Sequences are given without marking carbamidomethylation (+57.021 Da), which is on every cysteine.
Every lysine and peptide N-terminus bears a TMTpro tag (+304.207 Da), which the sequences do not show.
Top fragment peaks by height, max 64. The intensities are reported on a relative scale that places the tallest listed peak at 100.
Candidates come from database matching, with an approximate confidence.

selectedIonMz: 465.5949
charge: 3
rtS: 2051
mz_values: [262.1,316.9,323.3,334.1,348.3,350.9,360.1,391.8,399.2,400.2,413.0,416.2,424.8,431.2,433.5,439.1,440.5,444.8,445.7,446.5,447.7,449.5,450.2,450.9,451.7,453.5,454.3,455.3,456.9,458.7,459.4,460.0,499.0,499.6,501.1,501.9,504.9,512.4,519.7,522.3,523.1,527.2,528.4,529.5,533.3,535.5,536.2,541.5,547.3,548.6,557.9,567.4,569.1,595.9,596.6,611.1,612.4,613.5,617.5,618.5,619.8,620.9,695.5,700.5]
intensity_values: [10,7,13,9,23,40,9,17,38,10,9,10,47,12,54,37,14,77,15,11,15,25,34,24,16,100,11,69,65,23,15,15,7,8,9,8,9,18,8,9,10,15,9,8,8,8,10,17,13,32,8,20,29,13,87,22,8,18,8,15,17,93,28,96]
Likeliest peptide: QYVSTIHSR
Posterior probability: 0.99
PTMs: only the fixed ones | Chemical formula: C55[13C]7H100N16[15N]2O18 | Monoisotopic mass: 1393.7639 Da | Precursor mass error: -0.7 ppm | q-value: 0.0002 | Protein match: MKIAA0225 protein (Nup205, Q6ZQG1) | Protein positions: 364-372 | Taxon: Mus musculus | Order taken from the database: H7-S8
Ion assignments:
ion	m/z
y3+	399.2
y4+	512.4
y5+	613.5
y6+	700.5
y6++	350.9
b1+	433.5
b2+	596.6
b3+	695.5
b6++	499.0
b8++	611.1
y3+ iso1	400.2

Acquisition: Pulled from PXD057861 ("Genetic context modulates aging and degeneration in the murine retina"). This one is from Mus musculus. Recorded for this sample: material: retina; mixed conditions: nine mouse strains at 4, 12 and 18 months, both sexes, plus pooled carrier channel. Protein cleavage by trypsin. Run on Orbitrap Eclipse, fragmented with CID. MS2 resolution: low (0.5 m/z tolerance).